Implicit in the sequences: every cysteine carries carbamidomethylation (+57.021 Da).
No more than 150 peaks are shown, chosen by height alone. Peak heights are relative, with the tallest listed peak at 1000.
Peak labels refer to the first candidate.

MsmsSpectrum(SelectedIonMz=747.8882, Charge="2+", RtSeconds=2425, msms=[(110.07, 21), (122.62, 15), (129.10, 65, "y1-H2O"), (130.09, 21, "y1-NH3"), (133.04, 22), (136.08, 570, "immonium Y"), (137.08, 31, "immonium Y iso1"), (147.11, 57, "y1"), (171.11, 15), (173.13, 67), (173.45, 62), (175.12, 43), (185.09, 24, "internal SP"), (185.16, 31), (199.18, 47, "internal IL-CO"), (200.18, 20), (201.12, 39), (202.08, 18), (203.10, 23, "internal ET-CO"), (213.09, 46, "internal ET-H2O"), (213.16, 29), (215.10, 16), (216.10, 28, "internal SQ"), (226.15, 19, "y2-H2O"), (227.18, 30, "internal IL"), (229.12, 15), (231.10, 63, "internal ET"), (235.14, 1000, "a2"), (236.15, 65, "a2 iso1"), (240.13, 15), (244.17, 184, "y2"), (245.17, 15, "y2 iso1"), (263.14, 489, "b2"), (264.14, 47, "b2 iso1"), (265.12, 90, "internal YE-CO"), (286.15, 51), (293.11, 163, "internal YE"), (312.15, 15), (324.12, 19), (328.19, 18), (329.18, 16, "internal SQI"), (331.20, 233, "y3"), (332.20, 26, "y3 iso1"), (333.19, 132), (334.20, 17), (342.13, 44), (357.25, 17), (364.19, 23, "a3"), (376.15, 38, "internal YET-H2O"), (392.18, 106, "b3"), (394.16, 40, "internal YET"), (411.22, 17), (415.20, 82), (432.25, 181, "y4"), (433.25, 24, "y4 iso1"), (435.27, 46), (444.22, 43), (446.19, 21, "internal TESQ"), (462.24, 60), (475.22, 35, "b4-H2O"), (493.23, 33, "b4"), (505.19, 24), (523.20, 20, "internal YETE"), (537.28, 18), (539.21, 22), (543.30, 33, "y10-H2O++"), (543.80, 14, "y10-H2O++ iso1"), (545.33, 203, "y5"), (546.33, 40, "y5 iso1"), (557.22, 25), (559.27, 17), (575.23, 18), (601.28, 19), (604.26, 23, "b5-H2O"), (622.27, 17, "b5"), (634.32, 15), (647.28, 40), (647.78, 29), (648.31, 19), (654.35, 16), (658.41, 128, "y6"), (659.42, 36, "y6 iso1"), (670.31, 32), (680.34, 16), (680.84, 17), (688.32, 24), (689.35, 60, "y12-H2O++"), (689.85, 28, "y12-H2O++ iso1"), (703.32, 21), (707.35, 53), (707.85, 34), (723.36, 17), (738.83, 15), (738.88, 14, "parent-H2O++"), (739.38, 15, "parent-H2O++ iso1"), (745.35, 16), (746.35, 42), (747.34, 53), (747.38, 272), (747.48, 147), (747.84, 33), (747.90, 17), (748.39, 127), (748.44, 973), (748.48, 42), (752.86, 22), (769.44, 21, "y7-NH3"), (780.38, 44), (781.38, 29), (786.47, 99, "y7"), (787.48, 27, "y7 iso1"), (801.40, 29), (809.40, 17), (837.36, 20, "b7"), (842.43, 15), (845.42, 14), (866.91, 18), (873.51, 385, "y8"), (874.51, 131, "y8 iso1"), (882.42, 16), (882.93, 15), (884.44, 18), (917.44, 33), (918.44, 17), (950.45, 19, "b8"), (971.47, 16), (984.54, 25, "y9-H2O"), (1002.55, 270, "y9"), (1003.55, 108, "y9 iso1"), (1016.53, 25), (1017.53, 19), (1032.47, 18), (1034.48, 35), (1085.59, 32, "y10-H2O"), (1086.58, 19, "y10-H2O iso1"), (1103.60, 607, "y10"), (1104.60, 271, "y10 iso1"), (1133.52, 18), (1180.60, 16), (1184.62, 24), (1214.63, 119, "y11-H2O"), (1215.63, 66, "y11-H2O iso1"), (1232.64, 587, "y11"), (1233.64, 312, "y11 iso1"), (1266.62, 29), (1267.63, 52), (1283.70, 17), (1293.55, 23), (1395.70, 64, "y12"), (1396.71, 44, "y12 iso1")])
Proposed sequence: VYETESQILTSPK - near certain
Intensity explained: 67%; Protein match: Peptidoglycan glycosyltransferase (SMUL_2303, A0AA86AQ06); Residues: 493-505; Species: Sulfurospirillum multivorans; Neutral mass: 1493.762 Da

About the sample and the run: The study's record names Sulfurospirillum multivorans and Sulfurospirillum cavolei NBRC 109482. Experimental condition: material: cells; extract: crude extract, short SDS gel cleanup. The digestion used trypsin. Acquired on Orbitrap Fusion with HCD.